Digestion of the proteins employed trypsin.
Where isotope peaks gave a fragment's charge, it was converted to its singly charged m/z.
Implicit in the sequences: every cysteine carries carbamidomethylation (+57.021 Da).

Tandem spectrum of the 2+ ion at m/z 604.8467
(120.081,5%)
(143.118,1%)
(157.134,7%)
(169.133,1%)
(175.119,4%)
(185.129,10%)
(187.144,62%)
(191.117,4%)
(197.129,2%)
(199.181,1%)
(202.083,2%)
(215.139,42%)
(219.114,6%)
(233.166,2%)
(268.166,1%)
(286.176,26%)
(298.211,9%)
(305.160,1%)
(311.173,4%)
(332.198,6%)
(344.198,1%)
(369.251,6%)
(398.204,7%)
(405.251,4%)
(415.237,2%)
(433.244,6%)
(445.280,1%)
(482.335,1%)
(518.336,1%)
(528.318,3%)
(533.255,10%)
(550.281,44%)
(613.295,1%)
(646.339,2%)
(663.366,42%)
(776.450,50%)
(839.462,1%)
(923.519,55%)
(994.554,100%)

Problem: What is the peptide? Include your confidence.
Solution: TLAFILPMFR
Probability correct: 99%
Other contenders: none

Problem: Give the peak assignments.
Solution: y8 = 994.55, a2 = 187.14, y7 = 923.52, y6 = 776.45, y4 = 550.28, b2 = 215.14, y5 = 663.37, b3 = 286.18, internal LA = 185.13, y4-NH3 = 533.26, internal LA-CO = 157.13, internal LAF = 332.20, internal AF = 219.11, b4 = 433.24, immonium F = 120.08, internal AF-CO = 191.12, y1 = 175.12, a4 = 405.25, b5-H2O = 528.32, y5-NH3 = 646.34, b2-H2O = 197.13, b4-H2O = 415.24, b3-H2O = 268.17, internal LAFI = 445.28, y2-NH3 = 305.16

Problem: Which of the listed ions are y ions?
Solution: y1, y4, y5, y6, y7 and y8.

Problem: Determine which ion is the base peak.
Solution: It is y8 at m/z 994.554: the last 8 residues (AFILPMFR), charge 1+.

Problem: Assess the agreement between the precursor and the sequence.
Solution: Error +0.1 ppm vs. calculated m/z 604.8466.